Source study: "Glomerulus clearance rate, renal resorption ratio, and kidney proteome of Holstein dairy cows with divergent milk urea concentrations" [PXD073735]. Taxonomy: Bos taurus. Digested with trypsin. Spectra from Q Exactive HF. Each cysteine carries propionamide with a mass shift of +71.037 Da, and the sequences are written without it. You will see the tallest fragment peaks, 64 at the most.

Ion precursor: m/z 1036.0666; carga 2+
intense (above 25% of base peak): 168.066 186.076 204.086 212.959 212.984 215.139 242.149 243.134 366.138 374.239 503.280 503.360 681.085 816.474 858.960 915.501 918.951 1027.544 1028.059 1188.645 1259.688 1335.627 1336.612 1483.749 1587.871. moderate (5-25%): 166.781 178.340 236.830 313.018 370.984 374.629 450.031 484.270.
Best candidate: ELLQSQLAEKDSLIENLK
Chance of being right: 0.90
Could also be: -
Formula: C90H155N23O32 | Error: -1.1 ppm | Species: Bos taurus | Residues whose order the peaks leave open: E1-L2, L3-Q4, S5-L7, E9-D11, S12-I14, N16-K18
Peak identities: 215.139 = a2, 243.134 = b2, 374.239 = y3, 484.270 = b4, 503.280 = y4, 816.474 = y7, 1027.544 = precursor-NH3++, 1188.645 = y10, 1259.688 = y11, 1587.871 = y14